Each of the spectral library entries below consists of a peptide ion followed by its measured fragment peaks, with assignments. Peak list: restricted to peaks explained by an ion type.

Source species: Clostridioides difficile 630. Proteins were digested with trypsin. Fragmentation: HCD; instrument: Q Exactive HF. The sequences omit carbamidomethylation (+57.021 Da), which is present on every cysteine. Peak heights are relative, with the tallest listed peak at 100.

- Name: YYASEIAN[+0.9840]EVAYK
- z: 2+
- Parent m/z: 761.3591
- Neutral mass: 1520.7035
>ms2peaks
136.0759 | 100 Y immonium; 299.1394 | 77 a2; 327.1342 | 31 b2; 795.3895 | 21 y7
724.3532 | 21 y6; 609.3264 | 16 y5; 1195.5869 | 12 y11; 310.1767 | 12 y2
381.2140 | 12 y3; 480.2830 | 12 y4; 1124.5479 | 11 y10; 908.4764 | 11 y8
147.1131 | 9 y1; 129.1026 | 9 y1-H2O; 398.1707 | 9 b3; 415.1828 | 7 int. AN[+0.9840]EV
270.1088 | 7 int. ASE-H2O; 217.0825 | 6 int. SE; 1037.5222 | 5 y9; 288.1193 | 5 int. ASE
130.0866 | 4 y1-NH3; 235.1082 | 4 int. YA; 344.1454 | 4 int. N[+0.9840]EV; 199.0715 | 4 int. SE-H2O
401.2034 | 3 int. ASEI; 207.1128 | 3 int. YA-CO; 451.1841 | 3 int. YASE; 330.1672 | 3 int. SEI
159.0768 | 3 int. AS; 245.0776 | 3 int. N[+0.9840]E; 316.1157 | 2 int. AN[+0.9840]E; 591.3167 | 2 y5-H2O
141.0663 | 2 int. AS-H2O; 596.2371 | 2 b5-H2O; 322.1407 | 1 int. YAS; 304.1304 | 1 int. YAS-H2O
292.1655 | 1 y2-H2O; 102.0555 | 1 E immonium; 1177.5737 | 1 y11-H2O
Confidence: 99%